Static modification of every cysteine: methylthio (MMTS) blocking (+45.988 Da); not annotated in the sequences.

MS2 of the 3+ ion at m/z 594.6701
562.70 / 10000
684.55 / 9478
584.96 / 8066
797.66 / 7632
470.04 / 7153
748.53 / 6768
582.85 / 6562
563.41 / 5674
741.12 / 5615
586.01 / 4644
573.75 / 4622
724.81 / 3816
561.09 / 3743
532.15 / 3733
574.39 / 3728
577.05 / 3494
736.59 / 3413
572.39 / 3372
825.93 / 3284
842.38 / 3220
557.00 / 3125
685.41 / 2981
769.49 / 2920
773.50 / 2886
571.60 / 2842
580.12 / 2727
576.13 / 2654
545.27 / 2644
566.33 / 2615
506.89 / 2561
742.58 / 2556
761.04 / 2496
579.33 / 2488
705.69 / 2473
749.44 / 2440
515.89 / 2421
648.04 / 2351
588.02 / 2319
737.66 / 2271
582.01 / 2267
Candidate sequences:
1. TSLLHAEEKEVVVTVK [90%]
Molecular formula: C79H136N20O26 | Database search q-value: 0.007 | Order not fixed by the main ion series: T1-S2, H5-E7, E8-K9, E10-V11, V12-K16
Peak labels:
515.89 y9²⁺
532.15 y14³⁺
545.27 y5
684.55 y12²⁺
741.12 y13²⁺
773.50 y7
797.66 y14²⁺

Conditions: The biological source of the sample is Bemisia tabaci. Recorded for this sample: material: whole adult insects; medium: cotton seedlings. Digestion of the proteins employed trypsin. Instrument | LTQ Orbitrap Velos. The fragment scans are low resolution (about ±0.5 m/z).